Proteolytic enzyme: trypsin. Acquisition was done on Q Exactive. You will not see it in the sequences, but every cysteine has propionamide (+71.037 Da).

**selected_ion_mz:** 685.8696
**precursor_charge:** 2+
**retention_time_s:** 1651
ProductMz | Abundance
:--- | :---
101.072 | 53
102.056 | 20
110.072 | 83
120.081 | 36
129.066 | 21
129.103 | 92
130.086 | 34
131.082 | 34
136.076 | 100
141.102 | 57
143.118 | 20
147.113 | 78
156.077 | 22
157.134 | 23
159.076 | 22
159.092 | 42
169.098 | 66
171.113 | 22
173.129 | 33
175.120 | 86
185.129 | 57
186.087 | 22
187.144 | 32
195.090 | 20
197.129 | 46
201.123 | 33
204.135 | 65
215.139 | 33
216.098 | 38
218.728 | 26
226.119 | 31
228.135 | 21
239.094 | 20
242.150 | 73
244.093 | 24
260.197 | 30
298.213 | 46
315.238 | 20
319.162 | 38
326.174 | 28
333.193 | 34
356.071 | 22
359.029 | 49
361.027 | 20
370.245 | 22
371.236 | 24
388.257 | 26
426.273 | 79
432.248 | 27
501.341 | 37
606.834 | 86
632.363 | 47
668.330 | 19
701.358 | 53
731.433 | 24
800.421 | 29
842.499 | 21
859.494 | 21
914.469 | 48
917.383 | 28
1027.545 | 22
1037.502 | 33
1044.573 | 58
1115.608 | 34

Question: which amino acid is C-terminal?
Residue: lysine (K).

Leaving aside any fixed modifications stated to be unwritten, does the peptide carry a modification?
No, nothing to report.

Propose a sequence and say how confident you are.
SAPAGQQVSLLDGK (0.99)

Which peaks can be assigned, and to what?
147.113 (y1), 204.135 (y2), 319.162 (y3), 432.248 (y4), 632.363 (y6), 731.433 (y7), 859.494 (y8), 1044.573 (y10), 1115.608 (y11), 606.834 (y12^2), 159.076 (b2), 129.103 (y1-H2O), 130.086 (y1-NH3), 1027.545 (y10-NH3), 131.082 (a2), 228.135 (a3), 226.119 (int(PAG)), 101.072 (imm(Q))

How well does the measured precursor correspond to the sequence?
Theoretical m/z 685.8673; mass error +3.3 ppm.

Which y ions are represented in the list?
y1, y2, y3, y4, y6, y7, y8, y10, y11 and y12.

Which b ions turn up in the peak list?
b2.